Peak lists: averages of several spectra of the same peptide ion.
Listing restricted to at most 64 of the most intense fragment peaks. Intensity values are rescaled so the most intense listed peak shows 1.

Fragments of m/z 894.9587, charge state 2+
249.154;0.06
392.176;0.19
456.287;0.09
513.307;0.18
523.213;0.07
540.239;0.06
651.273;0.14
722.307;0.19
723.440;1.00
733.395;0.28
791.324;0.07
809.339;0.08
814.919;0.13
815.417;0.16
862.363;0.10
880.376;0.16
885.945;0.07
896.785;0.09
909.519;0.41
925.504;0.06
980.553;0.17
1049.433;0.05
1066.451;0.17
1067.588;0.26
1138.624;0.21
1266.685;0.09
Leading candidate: YLDMQASAWPLGPAIR - high
Monoisotopic mass: 1787.9029 Da; Matched intensity: 83%
Interpreted peaks:
mz,ion
249.15,a2
392.18,b3
456.29,y4
513.31,y5
523.21,b4
651.27,b5
722.31,b6
723.44,y7
791.32,b7-18
809.34,b7
862.36,b8-18
880.38,b8
885.95,prec-18^2+
909.52,y8
980.55,y9
1049.43,b9-17
1066.45,b9
1067.59,y10
1138.62,y11
1266.69,y12

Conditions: The sample derives from Zea mays. Acquired with CID fragmentation.